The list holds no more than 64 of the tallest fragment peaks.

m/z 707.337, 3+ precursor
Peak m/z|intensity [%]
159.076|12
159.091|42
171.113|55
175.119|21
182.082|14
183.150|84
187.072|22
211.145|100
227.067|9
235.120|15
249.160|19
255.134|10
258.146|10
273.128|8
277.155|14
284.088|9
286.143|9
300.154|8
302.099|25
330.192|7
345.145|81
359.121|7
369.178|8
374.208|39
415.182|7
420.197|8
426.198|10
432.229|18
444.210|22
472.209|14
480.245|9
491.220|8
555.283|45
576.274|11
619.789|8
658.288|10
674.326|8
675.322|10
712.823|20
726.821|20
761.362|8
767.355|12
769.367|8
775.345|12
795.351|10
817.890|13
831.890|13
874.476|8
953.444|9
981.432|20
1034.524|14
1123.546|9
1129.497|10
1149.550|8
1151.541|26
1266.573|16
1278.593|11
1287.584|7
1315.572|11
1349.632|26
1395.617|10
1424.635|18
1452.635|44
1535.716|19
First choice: IGEDGLWAEDRWHPLYY
Estimated probability: 0.99
Alternatives: none close
Modified residues: none; Chemical formula: C100H134N24O28; Theoretical neutral mass: 2118.9799 Da; Matched intensity: 41%; Cleavages seen: 13 of 16; Observed mass: 2118.989 Da
Peak labels: 182.082 = y1; 345.145 = y2; 555.283 = y4; 1034.524 = y7; 1149.550 = y8; 1278.593 = y9; 1349.632 = y10; 675.322 = y10++; 1535.716 = y11; 171.113 = b2; 300.154 = b3; 415.182 = b4; 472.209 = b5; 831.890 = b14++; 953.444 = b9-H2O; 444.210 = a5; 284.088 = int(GED-H2O); 286.143 = int(DGL); 302.099 = int(GED); 359.121 = int(GEDG); 374.208 = int(PLY); 480.245 = int(RWH); 159.091 = imm. W

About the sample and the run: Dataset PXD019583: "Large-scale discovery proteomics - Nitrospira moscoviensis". This sample is of Nitrospira moscoviensis origin. Soluble proteins: bead/sonication lysis, TCA precipitation, urea, DTT/IAM, trypsin, high pH RP fractionation (8 fractions). Membranes: French press, ultracentrifugation, DDM solubilisation, LysC/trypsin/chymotrypsin digests, Oasis HLB. Nano-LC DDA on Q Exactive Plus, duplicate injections. The sample: strain: M-1; genome: NZ_CP011801.1; material: cells; medium: NOB mineral salts medium with nitrite; setting: membrane bioreactor, steady state; extract: membrane protein fraction (DDM solubilised). Enzyme: trypsin.